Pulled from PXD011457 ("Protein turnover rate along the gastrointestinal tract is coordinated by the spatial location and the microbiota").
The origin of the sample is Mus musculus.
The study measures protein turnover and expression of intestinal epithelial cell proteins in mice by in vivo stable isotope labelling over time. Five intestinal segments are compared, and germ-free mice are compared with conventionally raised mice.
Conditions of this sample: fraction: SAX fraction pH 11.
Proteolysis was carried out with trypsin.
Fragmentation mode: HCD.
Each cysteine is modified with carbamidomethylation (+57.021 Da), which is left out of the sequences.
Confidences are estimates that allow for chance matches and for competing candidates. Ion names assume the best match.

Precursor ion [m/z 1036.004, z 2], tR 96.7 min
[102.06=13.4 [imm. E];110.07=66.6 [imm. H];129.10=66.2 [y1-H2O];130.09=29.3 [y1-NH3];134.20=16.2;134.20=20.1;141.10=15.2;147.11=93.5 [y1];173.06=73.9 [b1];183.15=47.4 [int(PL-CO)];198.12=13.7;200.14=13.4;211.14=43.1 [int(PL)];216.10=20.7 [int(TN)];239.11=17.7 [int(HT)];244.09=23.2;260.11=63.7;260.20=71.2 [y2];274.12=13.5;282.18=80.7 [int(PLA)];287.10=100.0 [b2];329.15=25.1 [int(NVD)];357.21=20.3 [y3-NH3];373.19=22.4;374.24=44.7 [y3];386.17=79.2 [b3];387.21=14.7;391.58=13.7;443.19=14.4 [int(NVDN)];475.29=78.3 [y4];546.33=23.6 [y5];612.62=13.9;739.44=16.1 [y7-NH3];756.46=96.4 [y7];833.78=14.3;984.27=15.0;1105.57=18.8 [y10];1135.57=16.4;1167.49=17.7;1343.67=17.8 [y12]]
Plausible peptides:
1. [+43.0058]-ENVDNLHTSMMPLATNLK (confidence 90%)
Molecular formula: C86H143N25O30S2; Calculated mass: 2069.9874 Da; Cleavages seen: 11 of 17; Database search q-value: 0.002; Taxon: Mus musculus